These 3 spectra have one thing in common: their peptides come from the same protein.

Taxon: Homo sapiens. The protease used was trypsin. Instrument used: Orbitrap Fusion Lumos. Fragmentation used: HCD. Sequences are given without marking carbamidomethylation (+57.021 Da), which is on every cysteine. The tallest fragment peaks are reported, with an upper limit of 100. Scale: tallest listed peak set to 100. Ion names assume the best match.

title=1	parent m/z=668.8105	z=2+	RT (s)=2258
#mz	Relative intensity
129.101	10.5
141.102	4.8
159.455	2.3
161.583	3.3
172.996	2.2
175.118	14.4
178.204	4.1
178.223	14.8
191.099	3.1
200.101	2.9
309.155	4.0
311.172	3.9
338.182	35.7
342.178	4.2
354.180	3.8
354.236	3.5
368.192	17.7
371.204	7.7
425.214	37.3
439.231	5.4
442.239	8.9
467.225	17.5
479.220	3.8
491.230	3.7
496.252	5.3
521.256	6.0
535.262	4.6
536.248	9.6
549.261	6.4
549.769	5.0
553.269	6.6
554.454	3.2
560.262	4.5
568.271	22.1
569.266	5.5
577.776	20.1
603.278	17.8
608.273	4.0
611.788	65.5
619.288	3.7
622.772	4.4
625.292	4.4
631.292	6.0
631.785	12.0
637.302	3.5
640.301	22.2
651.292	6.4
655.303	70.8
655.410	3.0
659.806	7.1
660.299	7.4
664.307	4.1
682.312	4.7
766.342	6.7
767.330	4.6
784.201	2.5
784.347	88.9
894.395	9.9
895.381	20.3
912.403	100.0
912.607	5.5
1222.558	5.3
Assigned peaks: 912.403 = y7+ | 784.347 = y6+ | 655.303 = y5+ | 425.214 = b3+ | 338.182 = y2+ | 568.271 = y4+ | 895.381 = y7-NH3+ | 577.776 = y8++ | 467.225 = y3+ | 175.118 = y1+ | 894.395 = y7-H2O+ | 536.248 = b4-NH3+ | 442.239 = internal-AK(gg)Q | 371.204 = internal-K(gg)Q | 660.299 = p-NH3++ | 659.806 = p-H2O++ | 766.342 = y6-H2O+ | 553.269 = b4+ | 569.266 = y8-NH3++ | 682.312 = b5+ | 535.262 = b4-H2O+ | 664.307 = b5-H2O+
Putative IDs:
1. (pyro)-QAK(gg)QESTEYR | 99%

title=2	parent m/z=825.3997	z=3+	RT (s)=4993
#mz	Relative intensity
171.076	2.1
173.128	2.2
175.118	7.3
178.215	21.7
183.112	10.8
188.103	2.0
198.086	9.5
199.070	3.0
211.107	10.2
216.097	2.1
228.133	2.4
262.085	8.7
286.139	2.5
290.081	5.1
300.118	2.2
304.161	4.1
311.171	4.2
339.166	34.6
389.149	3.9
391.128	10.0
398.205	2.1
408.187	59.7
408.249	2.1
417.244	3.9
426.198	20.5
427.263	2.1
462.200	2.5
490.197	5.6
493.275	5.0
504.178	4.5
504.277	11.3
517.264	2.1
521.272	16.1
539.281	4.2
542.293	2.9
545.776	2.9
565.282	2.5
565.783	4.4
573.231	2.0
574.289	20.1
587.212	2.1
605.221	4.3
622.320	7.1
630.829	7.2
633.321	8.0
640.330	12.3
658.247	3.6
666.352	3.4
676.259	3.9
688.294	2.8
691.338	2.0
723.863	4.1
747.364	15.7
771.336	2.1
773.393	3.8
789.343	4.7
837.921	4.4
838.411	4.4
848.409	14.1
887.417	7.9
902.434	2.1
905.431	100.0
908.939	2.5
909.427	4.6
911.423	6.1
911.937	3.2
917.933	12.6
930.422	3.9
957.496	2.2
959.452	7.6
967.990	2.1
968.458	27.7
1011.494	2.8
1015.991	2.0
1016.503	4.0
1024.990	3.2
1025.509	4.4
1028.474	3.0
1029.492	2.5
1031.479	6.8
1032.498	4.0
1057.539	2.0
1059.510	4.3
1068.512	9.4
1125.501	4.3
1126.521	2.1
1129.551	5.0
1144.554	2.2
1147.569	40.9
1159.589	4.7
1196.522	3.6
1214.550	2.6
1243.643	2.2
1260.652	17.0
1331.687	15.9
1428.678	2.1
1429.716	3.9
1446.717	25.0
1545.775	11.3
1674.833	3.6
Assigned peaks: 905.431 = y8+ | 408.187 = b4-H2O+ | 1147.569 = y9+ | 339.166 = b3+ | 968.458 = y16++ | 1446.717 = y12+ | 426.198 = b4+ | 574.289 = y9++ | 1260.652 = y10+ | 521.272 = b5-H2O+ | 1331.687 = y11+ | 747.364 = y6+ | 848.409 = y7+ | 917.933 = y15++ | 640.330 = b6+ | 504.277 = y4+ | 1545.775 = y13+ | 183.112 = a2+ | 211.107 = b2+ | 391.128 = internal-TCE | 198.086 = internal-QS-H2O | 1068.512 = y18++ | 262.085 = internal-TC | 633.321 = y5+ | 887.417 = y8-H2O+ | 959.452 = y16-H2O++ | 175.118 = y1+ | 630.829 = y10++ | 622.320 = b6-H2O+ | 490.197 = internal-TCEV | 290.081 = internal-CE | 1129.551 = y9-H2O+ | 909.427 = y15-NH3++ | 504.178 = internal-CEVD | 565.783 = y9-NH3++ | 837.921 = y14++ | 1125.501 = b10-H2O+ | 1059.510 = y18-H2O++ | 539.281 = b5+ | 311.171 = a3+ | 723.863 = y12++ | 304.161 = y2+ | 417.244 = y3+ | 389.149 = internal-CEV | 773.393 = y13++ | 1196.522 = b11-H2O+ | 1674.833 = y14+ | 666.352 = y11++ | 1024.990 = y17++ | 1028.474 = b9+ | 542.293 = internal-DALK(gg) | 1214.550 = b11+ | 462.200 = internal-SLTC | 565.282 = y9-H2O++ | 908.939 = y15-H2O++ | 286.139 = internal-VDA | 228.133 = internal-VQ | 1243.643 = y10-NH3+ | 398.205 = a4+ | 216.097 = internal-QS | 427.263 = internal-ALK(gg) | 188.103 = internal-QS-CO | 1015.991 = y17-H2O++
Putative IDs:
1. (pyro)-QVQSLTCEVDALK(gg)GTNESLER | 99%

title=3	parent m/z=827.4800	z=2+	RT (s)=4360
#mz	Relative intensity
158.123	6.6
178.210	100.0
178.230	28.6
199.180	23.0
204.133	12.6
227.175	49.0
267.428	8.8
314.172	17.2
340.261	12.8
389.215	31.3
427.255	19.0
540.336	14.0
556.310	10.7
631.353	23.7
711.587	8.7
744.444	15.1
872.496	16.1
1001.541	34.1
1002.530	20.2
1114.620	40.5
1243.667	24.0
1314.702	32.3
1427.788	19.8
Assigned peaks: 227.175 = b2+ | 1114.620 = y9+ | 1001.541 = y8+ | 1314.702 = y11+ | 389.215 = y4+ | 1243.667 = y10+ | 631.353 = y5+ | 199.180 = a2+ | 1427.788 = y12+ | 427.255 = internal-LLAE | 314.172 = internal-LAE | 872.496 = y7+ | 744.444 = y6+ | 540.336 = b5+ | 340.261 = b3+ | 204.133 = y2+
Putative IDs:
1. ILLAELEQLK(gg)GQGK | 99%

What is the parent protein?
Vimentin (VIM, P08670).

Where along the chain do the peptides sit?
ILLAELEQLKGQGK (130-143), QAKQESTEYR (311-320), QVQSLTCEVDALKGTNESLER (322-342).

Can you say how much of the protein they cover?
45 of 466 residues covered (10%).